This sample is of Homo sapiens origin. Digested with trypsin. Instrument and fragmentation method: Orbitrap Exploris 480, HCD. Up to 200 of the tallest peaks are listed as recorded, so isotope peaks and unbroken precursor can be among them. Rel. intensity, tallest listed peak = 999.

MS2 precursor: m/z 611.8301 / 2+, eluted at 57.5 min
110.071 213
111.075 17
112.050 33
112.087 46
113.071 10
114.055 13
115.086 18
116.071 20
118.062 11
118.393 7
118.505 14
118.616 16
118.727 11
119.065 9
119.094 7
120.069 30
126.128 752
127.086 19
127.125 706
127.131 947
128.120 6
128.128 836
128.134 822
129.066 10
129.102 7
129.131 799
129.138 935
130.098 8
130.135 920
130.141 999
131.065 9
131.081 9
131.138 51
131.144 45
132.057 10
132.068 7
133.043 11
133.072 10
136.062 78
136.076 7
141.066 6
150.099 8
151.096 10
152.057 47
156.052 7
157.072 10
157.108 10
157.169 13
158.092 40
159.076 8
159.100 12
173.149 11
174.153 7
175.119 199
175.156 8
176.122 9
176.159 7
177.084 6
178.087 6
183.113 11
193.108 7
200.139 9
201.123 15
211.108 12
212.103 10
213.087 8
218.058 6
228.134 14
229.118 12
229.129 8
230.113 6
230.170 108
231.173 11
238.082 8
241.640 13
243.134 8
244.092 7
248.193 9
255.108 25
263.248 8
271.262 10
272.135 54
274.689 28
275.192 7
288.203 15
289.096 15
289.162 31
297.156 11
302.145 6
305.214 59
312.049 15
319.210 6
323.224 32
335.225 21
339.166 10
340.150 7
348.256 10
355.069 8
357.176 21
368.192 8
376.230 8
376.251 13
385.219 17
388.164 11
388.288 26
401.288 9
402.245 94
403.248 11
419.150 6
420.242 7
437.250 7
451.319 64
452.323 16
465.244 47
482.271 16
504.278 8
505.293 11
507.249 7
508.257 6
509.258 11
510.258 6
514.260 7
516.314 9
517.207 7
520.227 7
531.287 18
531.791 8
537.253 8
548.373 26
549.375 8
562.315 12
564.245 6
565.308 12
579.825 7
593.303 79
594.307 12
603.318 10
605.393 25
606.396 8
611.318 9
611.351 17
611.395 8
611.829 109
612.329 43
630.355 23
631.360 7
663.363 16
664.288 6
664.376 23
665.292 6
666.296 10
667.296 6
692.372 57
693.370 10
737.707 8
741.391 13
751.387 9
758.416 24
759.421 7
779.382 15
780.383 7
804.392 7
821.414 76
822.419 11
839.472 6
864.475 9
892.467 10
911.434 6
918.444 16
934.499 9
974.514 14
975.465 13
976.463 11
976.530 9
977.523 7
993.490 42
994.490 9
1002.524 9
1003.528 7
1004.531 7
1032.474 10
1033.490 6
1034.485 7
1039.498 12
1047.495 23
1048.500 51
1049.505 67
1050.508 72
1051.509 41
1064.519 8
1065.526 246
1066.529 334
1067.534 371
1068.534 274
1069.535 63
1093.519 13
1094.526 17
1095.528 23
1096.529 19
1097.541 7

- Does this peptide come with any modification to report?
  Yes. Modification(s): a TMTpro tag on the N-terminus and carbamidomethylation on C1.

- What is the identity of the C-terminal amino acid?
  Arginine, written R.

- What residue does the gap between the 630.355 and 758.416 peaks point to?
  The distance between the peaks is 128.061, which fits the residue mass of glutamine (Q), 128.059.

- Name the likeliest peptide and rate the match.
  1. [TMTpro]-C[Carbamidomethyl]QVELNR (0.99)

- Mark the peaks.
  130.141 -> tag reporter; 127.131 -> tag reporter; 129.138 -> tag reporter; 130.135 -> tag reporter; 128.128 -> tag reporter; 128.134 -> tag reporter; 129.131 -> tag reporter; 126.128 -> tag reporter; 127.125 -> tag reporter; 175.119 -> y1; 611.829 -> prec(2+); 402.245 -> y3; 593.303 -> b2; 821.414 -> b4; 305.214 -> tag ion; 692.372 -> b3; 272.135 -> y2-17; 131.138 -> tag reporter; 465.244 -> b1; 112.087 -> immonium R-17; 131.144 -> tag reporter; 612.329 -> prec(2+) M+1; 158.092 -> y1-17; 289.162 -> y2; 758.416 -> y6; 630.355 -> y5; 664.376 -> a3; 357.176 -> int. QVE; 531.287 -> y4; 385.219 -> y3-17; 741.391 -> y6-17; 565.308 -> a2; 594.307 -> b2 M+1; 133.043 -> immonium C(cam); 822.419 -> b4 M+1; 403.248 -> y3 M+1; 339.166 -> int. QVE-18; 693.370 -> b3 M+1; 157.108 -> y1-18; 603.318 -> prec-17(2+); 176.122 -> y1 M+1; 934.499 -> b5; 631.360 -> y5 M+1; 804.392 -> b4-17; 437.250 -> a1; 514.260 -> y4-17; 759.421 -> y6 M+1